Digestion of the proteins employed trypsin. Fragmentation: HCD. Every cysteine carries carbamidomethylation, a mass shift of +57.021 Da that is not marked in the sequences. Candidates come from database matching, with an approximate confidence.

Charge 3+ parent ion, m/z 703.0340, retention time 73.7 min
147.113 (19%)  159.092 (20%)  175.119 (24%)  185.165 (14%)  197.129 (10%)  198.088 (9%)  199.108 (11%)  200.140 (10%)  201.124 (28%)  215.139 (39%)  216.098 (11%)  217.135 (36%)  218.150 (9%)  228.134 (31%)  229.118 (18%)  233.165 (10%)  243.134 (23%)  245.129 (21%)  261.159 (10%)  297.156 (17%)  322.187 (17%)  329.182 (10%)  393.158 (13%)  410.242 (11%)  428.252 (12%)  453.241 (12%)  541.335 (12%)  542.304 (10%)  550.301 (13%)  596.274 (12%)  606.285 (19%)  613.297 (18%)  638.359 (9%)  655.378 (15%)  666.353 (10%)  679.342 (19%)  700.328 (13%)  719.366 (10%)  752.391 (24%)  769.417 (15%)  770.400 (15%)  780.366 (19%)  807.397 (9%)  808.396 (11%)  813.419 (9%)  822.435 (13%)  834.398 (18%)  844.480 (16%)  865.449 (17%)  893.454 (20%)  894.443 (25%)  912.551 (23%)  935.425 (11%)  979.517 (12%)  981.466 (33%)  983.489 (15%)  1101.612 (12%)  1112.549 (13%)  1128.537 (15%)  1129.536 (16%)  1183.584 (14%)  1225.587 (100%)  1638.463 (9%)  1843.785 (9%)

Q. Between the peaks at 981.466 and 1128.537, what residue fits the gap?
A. The distance between the peaks is 147.071, which fits the residue mass of phenylalanine (F), 147.068.

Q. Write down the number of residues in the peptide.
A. 18 residues long.

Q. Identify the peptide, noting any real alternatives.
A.
  VQSLLNNIPFSSQEIDRF (prob. 0.99)

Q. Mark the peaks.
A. {"a2": 200.140, "b2": 228.134, "b3-H2O": 297.156, "y2": 322.187, "internal-QSL": 329.182, "b4-H2O": 410.242, "b4": 428.252, "b5": 541.335, "y4": 550.301, "y10++": 613.297, "b6": 655.378, "y5": 679.342, "b7-NH3": 752.391, "b7": 769.417, "y6": 807.397, "y8": 981.466, "y9": 1128.537, "y9 isotope": 1129.536, "y10": 1225.587}